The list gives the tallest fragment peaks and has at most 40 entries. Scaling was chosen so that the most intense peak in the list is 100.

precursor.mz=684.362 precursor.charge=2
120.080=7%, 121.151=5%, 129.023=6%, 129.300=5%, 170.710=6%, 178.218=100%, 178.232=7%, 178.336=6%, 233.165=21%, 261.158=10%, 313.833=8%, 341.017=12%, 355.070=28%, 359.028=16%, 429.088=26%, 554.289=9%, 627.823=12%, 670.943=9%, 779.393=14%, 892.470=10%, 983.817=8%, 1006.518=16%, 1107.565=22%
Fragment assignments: 779.393 (y6) | 892.470 (y7 +L) | 1006.518 (y8 +N) | 1107.565 (y9 +T) | 554.289 (y9++) | 627.823 (y10++ +F) | 261.158 (b2 +LF) | 233.165 (a2) | 120.080 (imm F)
Candidate peptides:
* LFTNLK[GG]DTSSK - very likely
* LFTNLKDTSSK[GG] - long shot
Too few site-determining ions to place the modification firmly.
Modified residues: a diglycine remnant of ubiquitin on K6
Molecular formula: C59H98N16O21
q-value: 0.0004
Protein: Cyclin-G-associated kinase (GAK, O14976)
Observed mass: 1366.709 Da
Order taken from the database: K6-K11

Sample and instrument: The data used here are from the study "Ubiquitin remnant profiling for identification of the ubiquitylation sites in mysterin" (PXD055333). The material is from Homo sapiens. Sample details: strain: HEK293T; material: cells; genotype: mysterin RZ finger mutant (H4509A) overexpression; extract: K-ε-GG ubiquitin remnant peptide enrichment. Cleaved with trypsin. MS2 spectra: HCD, acquired on Orbitrap Fusion Lumos.